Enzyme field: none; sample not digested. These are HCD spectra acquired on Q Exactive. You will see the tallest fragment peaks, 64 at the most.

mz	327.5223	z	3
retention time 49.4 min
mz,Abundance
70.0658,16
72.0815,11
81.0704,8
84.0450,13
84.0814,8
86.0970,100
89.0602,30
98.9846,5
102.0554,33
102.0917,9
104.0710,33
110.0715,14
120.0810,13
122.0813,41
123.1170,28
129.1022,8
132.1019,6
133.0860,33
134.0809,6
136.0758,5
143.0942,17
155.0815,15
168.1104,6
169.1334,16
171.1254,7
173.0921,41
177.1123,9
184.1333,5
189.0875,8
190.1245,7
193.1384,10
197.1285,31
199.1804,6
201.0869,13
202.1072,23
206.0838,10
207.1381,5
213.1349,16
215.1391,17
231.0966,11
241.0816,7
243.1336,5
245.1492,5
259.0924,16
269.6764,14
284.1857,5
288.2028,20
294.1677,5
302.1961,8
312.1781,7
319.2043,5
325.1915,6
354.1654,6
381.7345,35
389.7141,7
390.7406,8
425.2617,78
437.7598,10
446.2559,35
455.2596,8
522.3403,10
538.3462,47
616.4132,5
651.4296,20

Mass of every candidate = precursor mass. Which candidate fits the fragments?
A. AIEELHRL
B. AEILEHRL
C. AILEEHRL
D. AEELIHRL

AEELIHRL, labeled D. The counts of b and y ions that match are 7 for A, 7 for B, 5 for C and 10 for D.

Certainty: high, 99%
Identified fragments:
- y1, 132.10
- y2, 288.20
- y3, 425.26
- y3²⁺, 213.13
- y4, 538.35
- y4²⁺, 269.68
- y5, 651.43
- y6²⁺, 390.74
- y7²⁺, 455.26
- b2, 201.09
- y6-H2O²⁺, 381.73
- y7-H2O²⁺, 446.26
- a2, 173.09
- int EL-CO, 215.14
- int EE-CO, 231.10
- int EE-H2O, 241.08
- int EL, 243.13
- int EE, 259.09
- int HR, 294.17
- immonium E-H2O, 84.05
- immonium L/I, 86.10
- immonium E, 102.06
- immonium H, 110.07